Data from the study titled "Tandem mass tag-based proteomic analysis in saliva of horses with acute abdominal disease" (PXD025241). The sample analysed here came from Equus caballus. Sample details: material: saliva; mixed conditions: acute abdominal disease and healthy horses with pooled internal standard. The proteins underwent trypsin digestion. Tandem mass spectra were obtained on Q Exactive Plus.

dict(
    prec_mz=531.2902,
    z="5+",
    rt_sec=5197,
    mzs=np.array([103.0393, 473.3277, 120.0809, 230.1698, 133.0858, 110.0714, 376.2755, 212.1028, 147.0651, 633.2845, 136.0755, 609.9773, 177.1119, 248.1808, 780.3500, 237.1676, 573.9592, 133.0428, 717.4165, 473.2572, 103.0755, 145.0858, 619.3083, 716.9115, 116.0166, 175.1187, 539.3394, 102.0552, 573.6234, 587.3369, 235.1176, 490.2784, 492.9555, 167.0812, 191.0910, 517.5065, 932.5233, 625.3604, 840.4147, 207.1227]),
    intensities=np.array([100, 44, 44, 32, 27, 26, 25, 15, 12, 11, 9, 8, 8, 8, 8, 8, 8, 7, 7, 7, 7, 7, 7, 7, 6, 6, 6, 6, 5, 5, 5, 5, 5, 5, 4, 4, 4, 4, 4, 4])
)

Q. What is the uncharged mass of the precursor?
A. M = (m/z − 1.00728) × 5 = 2651.415 Da.

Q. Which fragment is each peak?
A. 376.2755 y1 | 473.3277 y2 | 237.1676 y2++ | 587.3369 y11+++ | 473.2572 b2 | 633.2845 b3 | 780.3500 b4 | 573.6234 b10+++ | 619.3083 b11+++ | 102.0552 imm. E | 110.0714 imm. H | 120.0809 imm. F | 133.0428 imm. C(cam) | 230.1698 whole tag | 573.9592 b10+++ 13C

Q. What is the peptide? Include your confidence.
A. [TMT6plex]-NEC[Carbamidomethyl]FLTHK[TMT6plex]DDHPNLPK[TMT6plex] (0.99)

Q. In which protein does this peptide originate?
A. Albumin (ALB, P35747), residues 123 to 138; number of other genes with the same peptide: 1.